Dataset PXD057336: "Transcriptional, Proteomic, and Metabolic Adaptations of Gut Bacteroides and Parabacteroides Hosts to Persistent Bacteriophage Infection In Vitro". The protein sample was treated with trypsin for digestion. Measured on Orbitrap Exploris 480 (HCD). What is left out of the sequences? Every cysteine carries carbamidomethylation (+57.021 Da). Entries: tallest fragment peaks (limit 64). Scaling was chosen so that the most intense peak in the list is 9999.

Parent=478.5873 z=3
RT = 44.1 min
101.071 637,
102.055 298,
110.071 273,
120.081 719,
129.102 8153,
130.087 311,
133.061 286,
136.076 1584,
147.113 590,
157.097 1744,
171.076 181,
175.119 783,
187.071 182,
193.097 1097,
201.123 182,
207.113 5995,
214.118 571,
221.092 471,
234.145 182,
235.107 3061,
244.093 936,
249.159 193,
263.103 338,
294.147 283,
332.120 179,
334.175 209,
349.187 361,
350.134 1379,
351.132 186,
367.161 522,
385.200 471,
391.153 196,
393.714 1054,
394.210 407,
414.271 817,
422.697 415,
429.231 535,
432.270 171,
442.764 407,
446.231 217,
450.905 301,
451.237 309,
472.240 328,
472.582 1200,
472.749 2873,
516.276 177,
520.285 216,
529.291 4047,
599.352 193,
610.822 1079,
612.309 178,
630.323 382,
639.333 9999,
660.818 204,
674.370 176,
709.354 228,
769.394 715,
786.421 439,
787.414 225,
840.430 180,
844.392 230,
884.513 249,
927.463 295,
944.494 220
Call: GVGYLSAPQETRR
Estimated probability: 99%
Modified residues: none
Chemical formula: C61H100N20O20
Bond coverage: 8 of 12
Observed mass: 1432.740 Da
Stretches of unproven order: G1-V2, P8-E10, T11-R12
Assignments:
| m/z | ion |
|---|---|
| 639.333 | y11²⁺ |
| 129.102 | a2 |
| 529.291 | y9²⁺ |
| 472.749 | y8²⁺ |
| 157.097 | b2 |
| 136.076 | immonium Y |
| 472.582 | prec-H2O³⁺ |
| 193.097 | internal GY-CO |
| 610.822 | y10²⁺ |
| 393.714 | y6²⁺ |
| 175.119 | y1 |
| 769.394 | y6-NH3 |
| 101.071 | immonium Q |
| 214.118 | b3 |
| 429.231 | y7²⁺ |
| 221.092 | internal GY |
| 385.200 | y6-NH3²⁺ |
| 786.421 | y6 |
| 630.323 | b12²⁺ |
| 102.055 | immonium E |
| 927.463 | y8-NH3 |
| 944.494 | y8 |
| 520.285 | y9-H2O²⁺ |
| 334.175 | internal GYL |
| 201.123 | internal LS |
| 840.430 | y7-NH3 |
| 612.309 | internal PQETR |
| 432.270 | y3 |